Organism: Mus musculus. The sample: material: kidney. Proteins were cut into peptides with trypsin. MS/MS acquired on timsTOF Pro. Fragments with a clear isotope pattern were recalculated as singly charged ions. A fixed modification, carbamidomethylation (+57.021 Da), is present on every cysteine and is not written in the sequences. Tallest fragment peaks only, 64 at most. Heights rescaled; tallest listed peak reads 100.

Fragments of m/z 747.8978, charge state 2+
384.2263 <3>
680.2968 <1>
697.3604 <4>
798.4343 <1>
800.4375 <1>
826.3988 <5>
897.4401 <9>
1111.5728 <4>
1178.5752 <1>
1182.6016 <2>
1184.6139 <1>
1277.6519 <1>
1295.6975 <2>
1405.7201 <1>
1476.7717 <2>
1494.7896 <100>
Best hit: AQLAK[hydroxyisobutyryl]AEDGHAVAK
Chance of being right: 0.90
Modified residues: hydroxyisobutyrylation on K5
Monoisotopic mass: 1493.7838 Da
Error: -1.8 ppm
Backbone bonds with an ion: 8 of 13
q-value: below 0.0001
Taxon: Mus musculus
Precursor neutral mass: 1493.781 Da
Identified fragments: b_4 (384.2263), y_7 (697.3604), b_7 (798.4343), y_8 (826.3988), y_9 (897.4401), y_10 (1111.5728), b_11 (1178.5752), y_11 (1182.6016), b_12 (1277.6519), y_12 (1295.6975), y_13-18 (1405.7201), precursor (1494.7896)